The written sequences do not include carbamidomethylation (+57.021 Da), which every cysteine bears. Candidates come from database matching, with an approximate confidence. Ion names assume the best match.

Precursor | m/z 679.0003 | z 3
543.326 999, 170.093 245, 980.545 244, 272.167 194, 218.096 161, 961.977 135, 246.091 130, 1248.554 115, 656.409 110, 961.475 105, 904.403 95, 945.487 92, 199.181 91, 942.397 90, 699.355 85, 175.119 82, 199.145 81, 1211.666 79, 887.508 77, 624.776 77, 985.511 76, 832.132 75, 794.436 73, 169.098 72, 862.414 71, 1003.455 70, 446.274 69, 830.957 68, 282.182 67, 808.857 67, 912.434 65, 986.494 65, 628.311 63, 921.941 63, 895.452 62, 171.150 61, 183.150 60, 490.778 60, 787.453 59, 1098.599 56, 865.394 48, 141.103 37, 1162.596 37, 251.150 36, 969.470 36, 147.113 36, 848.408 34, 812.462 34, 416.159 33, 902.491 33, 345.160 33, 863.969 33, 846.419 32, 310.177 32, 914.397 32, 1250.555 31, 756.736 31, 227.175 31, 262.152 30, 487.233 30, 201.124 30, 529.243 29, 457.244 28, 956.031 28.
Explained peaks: y1 at 175.12; y2 at 262.15; y4 at 446.27; y5 at 543.33; y5^2 at 272.17; y6 at 656.41; y7 at 787.45; y10 at 1162.60; y15^2 at 895.45; b2 at 246.09; b3 at 345.16; b10 at 1248.55; b10^2 at 624.78; y9-CH4SO at 985.51; y10-CH4SO at 1098.60; b16-H2O^2 at 921.94; a2 at 218.10; PA-CO internal at 141.10; PA internal at 169.10; LI-CO internal at 199.18; IS internal at 201.12; LI internal at 227.18; HL internal at 251.15; IPA internal at 282.18; DYH internal at 416.16; DYHL internal at 529.24
Best candidate: NMVDYHLIM(ox)DMIPAISR - confident, 99%
Elemental formula: C88H143N23O26S3
Theoretical neutral mass: 2033.9737 Da
Intensity explained: 51%
Source protein: RNA cytidine acetyltransferase (NAT10, Q9H0A0)
Species: Homo sapiens

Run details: The biological material was derived from Homo sapiens. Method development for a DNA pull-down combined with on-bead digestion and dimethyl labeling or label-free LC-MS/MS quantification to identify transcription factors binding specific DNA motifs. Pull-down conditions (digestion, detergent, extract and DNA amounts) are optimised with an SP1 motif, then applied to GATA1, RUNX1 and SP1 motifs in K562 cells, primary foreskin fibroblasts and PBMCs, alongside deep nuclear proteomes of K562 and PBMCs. Recorded for this sample: treatment: SP1 motif DNA; method: label-free; digestion: trypsin and LysC. The digest was prepared with trypsin. The method of fragmentation was HCD.